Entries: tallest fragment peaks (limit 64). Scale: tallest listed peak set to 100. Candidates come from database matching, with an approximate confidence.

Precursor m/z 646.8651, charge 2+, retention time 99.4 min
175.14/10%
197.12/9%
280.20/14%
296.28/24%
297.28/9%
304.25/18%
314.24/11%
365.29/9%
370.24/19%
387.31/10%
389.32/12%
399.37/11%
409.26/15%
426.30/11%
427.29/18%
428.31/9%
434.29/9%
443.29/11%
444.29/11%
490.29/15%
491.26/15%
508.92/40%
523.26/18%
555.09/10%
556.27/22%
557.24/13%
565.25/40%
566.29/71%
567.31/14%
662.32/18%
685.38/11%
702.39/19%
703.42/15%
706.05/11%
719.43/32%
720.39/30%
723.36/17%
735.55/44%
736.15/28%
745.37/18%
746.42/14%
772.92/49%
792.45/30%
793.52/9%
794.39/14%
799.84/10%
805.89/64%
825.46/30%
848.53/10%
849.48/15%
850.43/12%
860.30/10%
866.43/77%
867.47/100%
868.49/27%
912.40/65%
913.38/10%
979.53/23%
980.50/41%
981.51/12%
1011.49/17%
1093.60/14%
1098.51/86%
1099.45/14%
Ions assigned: 389.32 y4, 490.29 y5 +T, 719.43 y7 +QT, 866.43 y8 +F, 979.53 y9 +I, 314.24 b3 +LSI, 427.29 b4 +I, 702.39 b6 +FQ, 409.26 b4-H2O, 556.27 b5-H2O, 685.38 b6-NH3, 399.37 a4, 296.28 b3-H2O or y6++
Candidates:
1. LSIIFQTTAGNK (confidence 0.99)
Molecular formula: C58H97N15O18 | Intensity explained: 19% | Source protein: ABC transporter, substrate binding protein (appA, Q6ML31) | Protein positions: 397-408 | Protein's organism: Bdellovibrio bacteriovorus | Measured neutral mass: 1291.716 Da

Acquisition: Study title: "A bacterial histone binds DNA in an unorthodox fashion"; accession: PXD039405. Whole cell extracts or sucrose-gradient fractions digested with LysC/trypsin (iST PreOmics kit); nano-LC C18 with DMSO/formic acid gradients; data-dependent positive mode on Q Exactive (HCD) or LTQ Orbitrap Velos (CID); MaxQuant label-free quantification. Recorded for this sample: organism: Bdellovibrio bacteriovorus; material: cells; extract: sucrose gradient top fraction (soluble cytosolic proteins); method: LTQ Orbitrap Velos, CID, 120 min stepped gradient. Protease used: trypsin. Fragmentation: CID. MS2 resolution: low (0.5 m/z tolerance).